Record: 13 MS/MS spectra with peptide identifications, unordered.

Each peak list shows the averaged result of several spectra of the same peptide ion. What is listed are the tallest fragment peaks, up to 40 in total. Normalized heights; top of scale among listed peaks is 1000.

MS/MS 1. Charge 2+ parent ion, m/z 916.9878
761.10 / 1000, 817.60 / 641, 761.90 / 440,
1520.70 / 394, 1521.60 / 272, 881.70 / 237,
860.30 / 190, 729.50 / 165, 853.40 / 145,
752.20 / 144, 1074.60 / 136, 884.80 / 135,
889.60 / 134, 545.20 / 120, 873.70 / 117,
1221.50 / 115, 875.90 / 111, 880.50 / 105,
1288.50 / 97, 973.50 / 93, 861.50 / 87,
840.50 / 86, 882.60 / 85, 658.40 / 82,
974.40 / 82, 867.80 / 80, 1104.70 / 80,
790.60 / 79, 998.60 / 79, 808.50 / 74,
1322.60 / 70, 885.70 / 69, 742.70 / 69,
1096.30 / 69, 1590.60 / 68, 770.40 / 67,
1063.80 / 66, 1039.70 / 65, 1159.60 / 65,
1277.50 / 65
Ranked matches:
  AQLPTTM[Oxidation]TLMALGMLPK: high, 99%
Modifications: oxidation on M7
Chemical formula: C80H141N19O23S3
Theoretical neutral mass: 1831.9610 Da
Protein: Acetolactate synthase isozyme 1 large subunit (ilvB, P08142)
Residues the ladder does not order: P4-T5, T8-M10, G13-K17
Peak labels: [(545.20, "y5"), (658.40, "y6"), (729.50, "y7"), (761.10, "y14++"), (808.50, "y15-H2O++"), (817.60, "y15++"), (860.30, "y8 or b8"), (881.70, "y16++"), (973.50, "y9 or b9"), (1074.60, "y10"), (1104.70, "b10"), (1221.50, "y11"), (1288.50, "b12"), (1322.60, "y12"), (1520.70, "y14"), (1521.60, "y14 isotope")]

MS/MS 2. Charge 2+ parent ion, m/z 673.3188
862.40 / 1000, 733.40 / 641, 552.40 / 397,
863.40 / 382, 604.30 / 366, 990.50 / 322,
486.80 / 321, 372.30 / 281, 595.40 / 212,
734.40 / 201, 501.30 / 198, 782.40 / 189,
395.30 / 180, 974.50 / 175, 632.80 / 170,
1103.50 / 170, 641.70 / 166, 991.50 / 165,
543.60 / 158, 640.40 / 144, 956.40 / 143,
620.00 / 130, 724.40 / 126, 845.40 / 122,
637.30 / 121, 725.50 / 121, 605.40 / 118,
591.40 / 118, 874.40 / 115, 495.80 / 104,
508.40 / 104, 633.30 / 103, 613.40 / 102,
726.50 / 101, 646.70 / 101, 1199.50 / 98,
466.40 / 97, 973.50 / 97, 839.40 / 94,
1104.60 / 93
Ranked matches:
  ELLQEECEPQK: high, 99%
Modifications: none
Chemical formula: C56H92N14O22S
Theoretical neutral mass: 1344.6231 Da
Protein: Lipid-A-disaccharide synthase (lpxB, P10441)
Residues the ladder does not order: E1-L2, P9-Q10
Peak labels: [(372.30, "y3"), (466.40, "b4-H2O"), (486.80, "y8-H2O++"), (495.80, "y8++"), (501.30, "y4"), (552.40, "y9++"), (595.40, "b5-H2O"), (604.30, "y5"), (605.40, "y5 isotope"), (613.40, "b5"), (724.40, "b6-H2O"), (733.40, "y6"), (734.40, "y6 isotope"), (845.40, "b7"), (862.40, "y7"), (863.40, "y7 isotope"), (956.40, "b8-H2O"), (974.50, "b8"), (990.50, "y8"), (991.50, "y8 isotope"), (1103.50, "y9"), (1104.60, "y9 isotope"), (1199.50, "b10")]

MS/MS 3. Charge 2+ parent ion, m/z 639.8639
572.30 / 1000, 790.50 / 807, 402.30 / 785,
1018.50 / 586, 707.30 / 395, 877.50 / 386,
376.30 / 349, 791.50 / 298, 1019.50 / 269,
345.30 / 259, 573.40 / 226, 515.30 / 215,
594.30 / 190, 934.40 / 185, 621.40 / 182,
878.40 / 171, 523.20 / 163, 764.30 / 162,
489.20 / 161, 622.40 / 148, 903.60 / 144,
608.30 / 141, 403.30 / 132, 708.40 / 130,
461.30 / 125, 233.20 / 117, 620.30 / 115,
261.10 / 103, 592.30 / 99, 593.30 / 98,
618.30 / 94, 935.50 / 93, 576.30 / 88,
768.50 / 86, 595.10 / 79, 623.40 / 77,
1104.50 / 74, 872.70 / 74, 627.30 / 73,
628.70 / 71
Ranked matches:
  FIDLFAGIGGIR: high, 99%
Modifications: none
Chemical formula: C61H95N15O15
Theoretical neutral mass: 1277.7132 Da
Protein: DNA-cytosine methyltransferase (dcm, P0AED9)
Residues the ladder does not order: F1-I2, F5-A6, G10-I11
Peak labels: [(233.20, "a2"), (261.10, "b2"), (345.30, "y3"), (376.30, "b3"), (402.30, "y4"), (403.30, "y4 isotope"), (461.30, "a4"), (489.20, "b4"), (515.30, "y5"), (572.30, "y6"), (573.40, "y6 isotope"), (608.30, "a5"), (618.30, "b5-H2O"), (707.30, "b6"), (708.40, "b6 isotope"), (764.30, "b7"), (790.50, "y8"), (791.50, "y8 isotope"), (877.50, "b8"), (878.40, "b8 isotope"), (903.60, "y9"), (934.40, "b9"), (935.50, "b9 isotope"), (1018.50, "y10"), (1019.50, "y10 isotope"), (1104.50, "b11")]

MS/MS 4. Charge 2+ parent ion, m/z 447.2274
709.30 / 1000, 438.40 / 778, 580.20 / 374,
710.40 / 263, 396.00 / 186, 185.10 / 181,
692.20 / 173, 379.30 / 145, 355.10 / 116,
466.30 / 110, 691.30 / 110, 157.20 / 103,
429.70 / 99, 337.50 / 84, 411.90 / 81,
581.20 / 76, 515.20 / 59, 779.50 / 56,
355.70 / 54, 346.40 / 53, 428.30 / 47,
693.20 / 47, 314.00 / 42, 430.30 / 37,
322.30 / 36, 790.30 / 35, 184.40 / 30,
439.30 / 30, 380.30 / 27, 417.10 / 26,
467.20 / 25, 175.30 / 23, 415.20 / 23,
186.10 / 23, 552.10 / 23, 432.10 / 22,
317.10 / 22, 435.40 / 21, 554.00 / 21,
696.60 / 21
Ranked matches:
  ALENSGFR: high, 99%
Modifications: none
Chemical formula: C38H60N12O13
Theoretical neutral mass: 892.4403 Da
Protein: Catalase-peroxidase (katG, P13029)
Residues the ladder does not order: F7-R8
Peak labels: [(157.20, "a2"), (185.10, "b2"), (314.00, "b3"), (322.30, "y2"), (355.10, "y6++"), (379.30, "y3"), (380.30, "y3 isotope"), (411.90, "y7++"), (428.30, "b4"), (438.40, "parent-H2O++"), (466.30, "y4"), (467.20, "y4 isotope"), (515.20, "b5"), (580.20, "y5"), (581.20, "y5 isotope"), (691.30, "y6-H2O or a7"), (692.20, "y6-NH3"), (693.20, "y6-NH3 isotope"), (709.30, "y6"), (710.40, "y6 isotope")]

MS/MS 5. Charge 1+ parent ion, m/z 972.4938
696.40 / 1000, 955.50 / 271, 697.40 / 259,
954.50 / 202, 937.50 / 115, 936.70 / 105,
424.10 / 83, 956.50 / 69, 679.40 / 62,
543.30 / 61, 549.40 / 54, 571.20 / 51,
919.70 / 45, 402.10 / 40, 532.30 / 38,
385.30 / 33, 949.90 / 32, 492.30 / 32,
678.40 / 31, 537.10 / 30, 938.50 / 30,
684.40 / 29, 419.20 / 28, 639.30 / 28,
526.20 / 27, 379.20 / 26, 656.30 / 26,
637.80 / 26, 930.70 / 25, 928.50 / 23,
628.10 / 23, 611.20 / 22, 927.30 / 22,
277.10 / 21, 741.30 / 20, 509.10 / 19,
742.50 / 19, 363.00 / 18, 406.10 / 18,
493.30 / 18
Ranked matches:
  FEFFIGGR: high, 99%
Modifications: none
Chemical formula: C48H65N11O11
Theoretical neutral mass: 971.4865 Da
Residues the ladder does not order: F1-E2, F4-R8
Peak labels: [(424.10, "b3"), (696.40, "y6"), (697.40, "y6 isotope"), (954.50, "parent-H2O"), (955.50, "parent-NH3")]

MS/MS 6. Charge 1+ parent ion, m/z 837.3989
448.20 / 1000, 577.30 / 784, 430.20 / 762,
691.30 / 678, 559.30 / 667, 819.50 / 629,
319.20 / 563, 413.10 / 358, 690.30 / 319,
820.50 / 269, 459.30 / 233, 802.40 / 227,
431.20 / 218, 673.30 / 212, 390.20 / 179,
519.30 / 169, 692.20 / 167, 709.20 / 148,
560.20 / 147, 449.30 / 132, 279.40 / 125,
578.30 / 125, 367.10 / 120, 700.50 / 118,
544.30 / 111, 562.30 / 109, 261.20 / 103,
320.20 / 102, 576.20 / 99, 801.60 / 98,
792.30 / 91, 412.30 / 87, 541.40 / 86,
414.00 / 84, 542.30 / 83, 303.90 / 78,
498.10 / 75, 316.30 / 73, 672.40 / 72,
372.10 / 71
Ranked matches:
  FLEEGDK: high, 99%
Modifications: none
Chemical formula: C37H56N8O14
Theoretical neutral mass: 836.3916 Da
Protein: Translation initiation factor IF-3 (infC, P0A707)
Residues the ladder does not order: none
Peak labels: [(261.20, "b2"), (319.20, "y3"), (372.10, "b3-H2O"), (390.20, "b3"), (430.20, "y4-H2O"), (431.20, "y4-H2O isotope"), (448.20, "y4"), (449.30, "y4 isotope"), (519.30, "b4"), (559.30, "y5-H2O or b5-NH3"), (576.20, "b5"), (577.30, "y5"), (578.30, "y5 isotope"), (673.30, "b6-H2O"), (690.30, "y6"), (691.30, "b6"), (692.20, "b6 isotope"), (819.50, "parent-H2O")]

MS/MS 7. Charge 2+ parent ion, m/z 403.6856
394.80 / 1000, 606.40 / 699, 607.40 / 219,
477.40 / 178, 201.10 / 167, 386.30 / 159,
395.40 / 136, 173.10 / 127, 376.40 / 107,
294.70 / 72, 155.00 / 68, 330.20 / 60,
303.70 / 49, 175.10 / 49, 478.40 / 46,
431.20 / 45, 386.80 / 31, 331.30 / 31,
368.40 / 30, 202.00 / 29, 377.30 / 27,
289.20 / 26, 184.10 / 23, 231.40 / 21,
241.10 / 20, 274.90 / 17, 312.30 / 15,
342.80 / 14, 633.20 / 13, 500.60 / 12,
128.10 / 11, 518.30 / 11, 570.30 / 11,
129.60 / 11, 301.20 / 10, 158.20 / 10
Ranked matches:
  AEETSNR: high, 99%
Modifications: none
Chemical formula: C30H51N11O15
Theoretical neutral mass: 805.3566 Da
Protein: Protein YdgH (ydgH, P76177)
Residues the ladder does not order: none
Peak labels: [(173.10, "a2"), (175.10, "y1"), (201.10, "b2"), (289.20, "y2"), (303.70, "y5++"), (330.20, "b3"), (368.40, "y6++"), (376.40, "y3"), (377.30, "y3 isotope"), (394.80, "parent-H2O++"), (431.20, "b4"), (477.40, "y4"), (478.40, "y4 isotope"), (606.40, "y5"), (607.40, "y5 isotope")]

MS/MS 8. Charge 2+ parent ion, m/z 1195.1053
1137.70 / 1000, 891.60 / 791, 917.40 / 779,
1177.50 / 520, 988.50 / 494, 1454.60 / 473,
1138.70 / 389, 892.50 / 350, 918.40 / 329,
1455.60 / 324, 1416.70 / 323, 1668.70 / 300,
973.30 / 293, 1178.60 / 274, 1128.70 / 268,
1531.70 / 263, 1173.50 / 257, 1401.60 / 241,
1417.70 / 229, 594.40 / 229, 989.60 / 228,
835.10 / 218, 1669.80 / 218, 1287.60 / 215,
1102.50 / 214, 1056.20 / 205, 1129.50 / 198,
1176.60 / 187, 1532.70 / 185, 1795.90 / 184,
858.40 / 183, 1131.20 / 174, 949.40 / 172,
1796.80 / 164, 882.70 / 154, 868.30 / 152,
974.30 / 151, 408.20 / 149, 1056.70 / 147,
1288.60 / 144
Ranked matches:
  DYTLDIHDENGKAPLLSVFGGK: high, 99%
Modifications: none
Chemical formula: C107H165N27O35
Theoretical neutral mass: 2388.1961 Da
Protein: Aerobic glycerol-3-phosphate dehydrogenase (glpD, P13035)
Residues the ladder does not order: T3-L4, G11-K12, P14-L16, S17-V18, F19-K22
Peak labels: [(408.20, "y4"), (594.40, "y6"), (835.10, "y16++"), (858.40, "b7"), (891.60, "y17++"), (917.40, "y9"), (918.40, "y9 isotope"), (949.40, "y18++"), (973.30, "b8"), (974.30, "b8 isotope"), (988.50, "y10"), (989.60, "y10 isotope"), (1056.20, "y20++"), (1102.50, "b9"), (1128.70, "y21-H2O++"), (1137.70, "y21++"), (1173.50, "y12"), (1287.60, "y13"), (1288.60, "y13 isotope"), (1401.60, "b12"), (1416.70, "y14"), (1417.70, "y14 isotope"), (1454.60, "b13-H2O"), (1455.60, "b13-H2O isotope"), (1531.70, "y15"), (1532.70, "y15 isotope"), (1668.70, "y16"), (1669.80, "y16 isotope"), (1795.90, "b16"), (1796.80, "b16 isotope")]

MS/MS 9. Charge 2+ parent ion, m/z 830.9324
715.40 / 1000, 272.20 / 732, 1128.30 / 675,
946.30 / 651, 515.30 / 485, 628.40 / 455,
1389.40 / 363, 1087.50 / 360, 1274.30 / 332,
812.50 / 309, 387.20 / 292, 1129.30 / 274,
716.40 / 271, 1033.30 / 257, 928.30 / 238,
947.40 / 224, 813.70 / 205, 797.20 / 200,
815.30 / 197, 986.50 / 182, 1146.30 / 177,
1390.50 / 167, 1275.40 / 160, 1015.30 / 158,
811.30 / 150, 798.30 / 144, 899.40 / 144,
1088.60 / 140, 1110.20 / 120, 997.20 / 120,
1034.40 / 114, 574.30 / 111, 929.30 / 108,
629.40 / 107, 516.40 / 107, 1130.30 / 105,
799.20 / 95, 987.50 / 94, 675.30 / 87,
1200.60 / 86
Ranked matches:
  EAM[Oxidation]IITSALSIQDPR: high, 99%
Modifications: oxidation on M3
Chemical formula: C70H121N19O25S
Theoretical neutral mass: 1659.8502 Da
Protein: ATP-dependent RNA helicase HrpA (hrpA, P43329)
Residues the ladder does not order: E1-I4, A8-L9, P14-R15
Peak labels: [(272.20, "y2"), (387.20, "y3"), (515.30, "y4"), (516.40, "y4 isotope"), (574.30, "b5"), (628.40, "y5"), (629.40, "y5 isotope"), (675.30, "b6"), (715.40, "y6"), (716.40, "y6 isotope"), (811.30, "y7-NH3"), (815.30, "b8-H2O"), (899.40, "y8"), (928.30, "b9-H2O"), (929.30, "b9-H2O isotope"), (946.30, "b9"), (947.40, "b9 isotope"), (986.50, "y9"), (987.50, "y9 isotope"), (1033.30, "b10"), (1034.40, "b10 isotope"), (1087.50, "y10"), (1088.60, "y10 isotope"), (1200.60, "y11"), (1389.40, "b13"), (1390.50, "b13 isotope")]

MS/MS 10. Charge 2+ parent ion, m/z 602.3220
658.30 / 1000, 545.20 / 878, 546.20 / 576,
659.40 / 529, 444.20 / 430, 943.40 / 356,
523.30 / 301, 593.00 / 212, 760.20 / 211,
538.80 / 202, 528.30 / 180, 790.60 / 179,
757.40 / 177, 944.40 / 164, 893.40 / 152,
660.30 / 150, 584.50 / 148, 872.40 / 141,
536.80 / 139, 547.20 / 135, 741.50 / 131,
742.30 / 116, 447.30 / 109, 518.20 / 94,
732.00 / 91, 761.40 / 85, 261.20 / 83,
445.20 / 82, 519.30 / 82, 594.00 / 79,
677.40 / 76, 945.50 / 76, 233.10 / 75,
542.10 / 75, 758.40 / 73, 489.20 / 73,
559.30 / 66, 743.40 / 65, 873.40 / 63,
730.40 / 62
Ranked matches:
  FLADVITPDGR: high, 99%
Modifications: none
Chemical formula: C54H86N14O17
Theoretical neutral mass: 1202.6295 Da
Protein: Sugar fermentation stimulation protein A (sfsA, P0A823)
Residues the ladder does not order: F1-L2, P8-R11
Peak labels: [(233.10, "a2"), (261.20, "b2"), (444.20, "y4"), (445.20, "y4 isotope"), (447.30, "b4"), (545.20, "y5"), (658.30, "y6"), (757.40, "y7"), (758.40, "y7 isotope"), (872.40, "y8"), (873.40, "y8 isotope"), (943.40, "y9"), (944.40, "y9 isotope")]

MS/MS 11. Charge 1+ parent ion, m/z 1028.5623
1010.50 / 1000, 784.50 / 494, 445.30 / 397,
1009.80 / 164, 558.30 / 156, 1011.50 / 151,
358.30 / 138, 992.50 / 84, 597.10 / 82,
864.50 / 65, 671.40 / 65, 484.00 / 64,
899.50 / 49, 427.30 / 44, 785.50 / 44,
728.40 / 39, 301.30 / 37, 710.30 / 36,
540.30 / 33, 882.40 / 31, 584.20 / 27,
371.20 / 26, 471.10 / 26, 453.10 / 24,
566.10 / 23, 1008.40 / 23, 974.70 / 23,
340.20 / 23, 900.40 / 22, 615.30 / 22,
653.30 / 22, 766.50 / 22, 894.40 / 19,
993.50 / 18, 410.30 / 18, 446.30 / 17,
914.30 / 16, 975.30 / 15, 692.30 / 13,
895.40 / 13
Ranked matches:
  EDLLISGPGK: high, 99%
Modifications: none
Chemical formula: C45H77N11O16
Theoretical neutral mass: 1027.5550 Da
Protein: NADH-quinone oxidoreductase subunit I (nuoI, P0AFD6)
Residues the ladder does not order: E1-D2, S6-K10
Peak labels: [(358.30, "y4 or b3"), (445.30, "y5"), (446.30, "y5 isotope"), (558.30, "y6"), (784.50, "y8"), (785.50, "y8 isotope"), (864.50, "b9-H2O"), (1010.50, "parent-H2O")]

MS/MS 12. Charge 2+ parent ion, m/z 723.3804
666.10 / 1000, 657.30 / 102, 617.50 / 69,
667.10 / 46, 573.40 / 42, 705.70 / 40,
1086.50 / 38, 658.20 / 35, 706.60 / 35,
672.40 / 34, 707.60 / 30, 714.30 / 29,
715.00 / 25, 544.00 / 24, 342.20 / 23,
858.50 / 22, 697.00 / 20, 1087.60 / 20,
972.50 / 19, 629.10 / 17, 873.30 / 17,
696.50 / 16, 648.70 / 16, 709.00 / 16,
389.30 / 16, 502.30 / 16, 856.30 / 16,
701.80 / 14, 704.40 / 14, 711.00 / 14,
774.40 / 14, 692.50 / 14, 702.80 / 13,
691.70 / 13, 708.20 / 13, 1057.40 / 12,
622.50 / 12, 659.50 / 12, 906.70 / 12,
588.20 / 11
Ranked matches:
  DPFNNWVALNKK: high, 99%
Modifications: none
Chemical formula: C67H100N18O18
Theoretical neutral mass: 1444.7463 Da
Protein: Small ribosomal subunit protein bS1 (rpsA, P0AG67)
Residues the ladder does not order: A8-K12
Peak labels: [(342.20, "b3-H2O"), (544.00, "y9++"), (573.40, "y5"), (617.50, "y10++"), (657.30, "y11-NH3++ or y11-H2O++"), (666.10, "y11++"), (672.40, "y6"), (714.30, "parent-H2O++"), (858.50, "y7"), (1086.50, "y9"), (1087.60, "y9 isotope")]

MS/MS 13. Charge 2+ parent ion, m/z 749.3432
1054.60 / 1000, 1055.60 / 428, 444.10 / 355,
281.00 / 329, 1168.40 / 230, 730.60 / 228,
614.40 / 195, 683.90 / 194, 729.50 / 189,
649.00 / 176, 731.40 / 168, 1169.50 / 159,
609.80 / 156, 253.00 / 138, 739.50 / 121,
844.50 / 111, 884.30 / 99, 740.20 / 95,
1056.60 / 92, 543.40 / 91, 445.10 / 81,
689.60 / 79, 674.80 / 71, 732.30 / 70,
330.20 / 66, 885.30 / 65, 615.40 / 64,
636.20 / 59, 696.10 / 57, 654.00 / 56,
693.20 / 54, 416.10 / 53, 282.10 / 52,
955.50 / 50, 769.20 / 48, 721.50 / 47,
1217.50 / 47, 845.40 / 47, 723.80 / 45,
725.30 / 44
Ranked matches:
  C[Pyro-carbamidomethyl]HYPLDDAGRPTL: high, 99%
Modifications: cyclised carbamidomethylation on C1
Theoretical neutral mass: 1496.6718 Da
Protein: Dipeptide transport ATP-binding protein DppD (dppD, P0AAG0)
Residues the ladder does not order: C1-H2, P4-L5, G9-R10, P11-T12
Peak labels: [(253.00, "a2"), (281.00, "b2"), (330.20, "y3"), (416.10, "a3"), (444.10, "b3"), (445.10, "b3 isotope"), (543.40, "y5"), (609.80, "y11++"), (614.40, "y6"), (615.40, "y6 isotope"), (636.20, "b5-H2O"), (683.90, "b12++"), (729.50, "y7"), (740.20, "parent-H2O++"), (769.20, "b6"), (844.50, "y8"), (845.40, "y8 isotope"), (884.30, "b7"), (885.30, "b7 isotope"), (955.50, "b8"), (1054.60, "y10"), (1055.60, "y10 isotope"), (1168.40, "b10"), (1169.50, "b10 isotope"), (1217.50, "y11")]

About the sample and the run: Sample from Escherichia coli. Fragmentation was done with CID. Fragment tolerance: 0.5 m/z.